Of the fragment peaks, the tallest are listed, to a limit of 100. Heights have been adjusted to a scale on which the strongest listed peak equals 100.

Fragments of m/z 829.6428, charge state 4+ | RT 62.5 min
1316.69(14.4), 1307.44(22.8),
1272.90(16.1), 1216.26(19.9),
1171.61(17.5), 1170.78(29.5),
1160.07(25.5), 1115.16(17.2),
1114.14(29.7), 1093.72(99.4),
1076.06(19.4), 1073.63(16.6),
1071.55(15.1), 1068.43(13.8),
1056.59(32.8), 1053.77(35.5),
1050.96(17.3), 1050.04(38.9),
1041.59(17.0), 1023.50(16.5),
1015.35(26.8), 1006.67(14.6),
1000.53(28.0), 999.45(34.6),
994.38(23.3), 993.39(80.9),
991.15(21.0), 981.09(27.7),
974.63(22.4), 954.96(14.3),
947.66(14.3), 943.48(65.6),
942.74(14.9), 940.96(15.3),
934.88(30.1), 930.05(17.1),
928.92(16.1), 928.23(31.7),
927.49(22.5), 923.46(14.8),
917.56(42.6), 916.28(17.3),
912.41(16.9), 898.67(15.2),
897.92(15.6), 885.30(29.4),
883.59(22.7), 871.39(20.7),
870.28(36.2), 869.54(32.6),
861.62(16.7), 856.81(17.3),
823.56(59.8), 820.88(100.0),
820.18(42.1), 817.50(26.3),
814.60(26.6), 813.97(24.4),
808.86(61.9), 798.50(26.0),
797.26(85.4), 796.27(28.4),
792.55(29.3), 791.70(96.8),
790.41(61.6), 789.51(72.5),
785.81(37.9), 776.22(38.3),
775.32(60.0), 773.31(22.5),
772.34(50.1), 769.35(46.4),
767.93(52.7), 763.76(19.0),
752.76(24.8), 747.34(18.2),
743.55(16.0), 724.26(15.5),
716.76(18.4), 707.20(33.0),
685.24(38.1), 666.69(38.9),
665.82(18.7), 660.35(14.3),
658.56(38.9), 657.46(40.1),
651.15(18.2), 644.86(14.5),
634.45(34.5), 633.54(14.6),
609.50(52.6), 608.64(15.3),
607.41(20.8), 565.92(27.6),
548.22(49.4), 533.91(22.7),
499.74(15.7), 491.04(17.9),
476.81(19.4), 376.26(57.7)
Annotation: y1 = 376.26 | y2 = 491.04 | y3 = 548.22 | y4 = 685.24 | y5 = 772.34 | y6 = 885.30 | y12^2 = 870.28 | y13^2 = 927.49 | y15^2 = 1050.04 | y16^2 = 1093.72 | y17^3 = 775.32 | b3 = 634.45 | b4 = 747.34 | b7^2 = 565.92 | b8^2 = 609.50 | b11^2 = 789.51 | b12^2 = 869.54 | b14^2 = 999.45 | b17^2 = 1216.26 | b13^2 or b21^3 = 942.74 | b6 or y14^2 = 993.39 | y5 M+1 = 773.31
Sequence: [+229.1629]-IYQLMDHSNMDC[+57.0215]FIC[+57.0215]C[+57.0215]ILSHGDK[+229.1629] (0.99)
Modified residues: a TMT 6/10/11-plex tag on the N-terminus, carbamidomethylation on C12, carbamidomethylation on C15, carbamidomethylation on C16 and a TMT 6/10/11-plex tag on K23; Calculated monoisotopic mass: 3314.5420 Da; Bond coverage: 15 of 22; Protein match: Caspase-8 (CASP8, Q14790); Precursor neutral mass: 3314.542 Da

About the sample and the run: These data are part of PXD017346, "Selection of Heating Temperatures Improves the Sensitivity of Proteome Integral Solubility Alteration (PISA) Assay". Sample origin: Homo sapiens. Sample details: material: cell line lysate. The sample was digested using trypsin. The spectra come from Orbitrap Fusion, and fragmentation was by CID. Fragment masses are of low resolution, good to about 0.5 m/z.